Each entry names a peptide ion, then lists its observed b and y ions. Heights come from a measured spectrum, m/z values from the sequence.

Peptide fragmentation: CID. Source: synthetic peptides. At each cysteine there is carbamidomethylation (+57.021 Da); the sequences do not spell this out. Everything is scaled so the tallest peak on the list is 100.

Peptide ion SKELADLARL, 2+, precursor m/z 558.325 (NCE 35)
216.134 <10> [b2]  288.203 <3> [y2]
345.177 <43> [b3]  359.240 <5> [y3]
458.261 <12> [b4]  472.324 <15> [y4]
492.777 <25> [b9 2+]  514.809 <4> [y9 2+]
529.298 <16> [b5]  587.351 <17> [y5]
644.325 <8> [b6]  658.388 <25> [y6]
757.409 <4> [b7]  771.472 <100> [y7]
828.446 <5> [b8]  900.515 <32> [y8]
984.547 <1> [b9]

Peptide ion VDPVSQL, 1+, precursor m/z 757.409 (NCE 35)
312.155 <3> [b3]  347.193 <9> [y3]
411.224 <8> [b4]  498.256 <11> [b5]
543.314 <100> [y5]  626.314 <57> [b6]
658.341 <2> [y6]

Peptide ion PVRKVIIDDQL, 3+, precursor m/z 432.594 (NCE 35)
132.102 <2> [y1]  197.128 <1> [b2]
403.784 <3> [b7 2+]  461.298 <2> [b8 2+]
518.811 <15> [b9 2+]  582.840 <100> [b10 2+]

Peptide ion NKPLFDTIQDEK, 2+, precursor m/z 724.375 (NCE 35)
243.145 <5> [b2]  276.155 <4> [y2]
391.182 <2> [y3]  453.282 <2> [b4]
519.241 <2> [y4]  600.350 <2> [b5]
603.306 <11> [y10 2+]  667.354 <5> [y11 2+]
715.377 <27> [b6]  733.373 <6> [y6]
848.400 <7> [y7]  929.509 <2> [b8]
995.468 <7> [y8]  1057.568 <2> [b9]
1108.552 <3> [y9]  1172.595 <12> [b10]
1205.605 <100> [y10]  1301.637 <3> [b11]

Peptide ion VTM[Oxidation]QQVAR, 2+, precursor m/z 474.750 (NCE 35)
175.119 <17> [y1]  201.123 <15> [b2]
246.156 <36> [y2]  345.224 <30> [y3]
348.159 <5> [b3]  374.692 <100> [y6 2+]
425.216 <65> [y7 2+]  601.342 <42> [y5]
604.276 <31> [b5]  703.344 <13> [b6]
748.377 <50> [y6]  774.381 <17> [b7]
849.425 <2> [y7]

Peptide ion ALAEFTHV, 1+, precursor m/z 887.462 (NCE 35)
255.145 <5> [y2]  356.193 <13> [y3]
385.208 <2> [b4]  503.261 <15> [y4]
532.277 <3> [b5]  632.304 <11> [y5]
633.324 <11> [b6]  703.341 <18> [y6]
770.383 <100> [b7]  816.425 <3> [y7]

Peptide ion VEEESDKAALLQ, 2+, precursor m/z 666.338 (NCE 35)
229.118 <6> [b2]  260.160 <28> [y2]
358.161 <3> [b3]  373.245 <12> [y3]
444.282 <4> [y4]  487.203 <7> [b4]
515.319 <5> [y5]  536.761 <16> [b10 2+]
552.283 <6> [y10 2+]  574.235 <2> [b5]
593.304 <33> [b11 2+]  616.804 <2> [y11 2+]
643.414 <6> [y6]  689.262 <6> [b6]
758.441 <7> [y7]  817.357 <7> [b7]
845.473 <16> [y8]  888.395 <8> [b8]
959.432 <39> [b9]  974.515 <9> [y9]
1072.516 <82> [b10]  1103.558 <18> [y10]
1185.600 <100> [b11]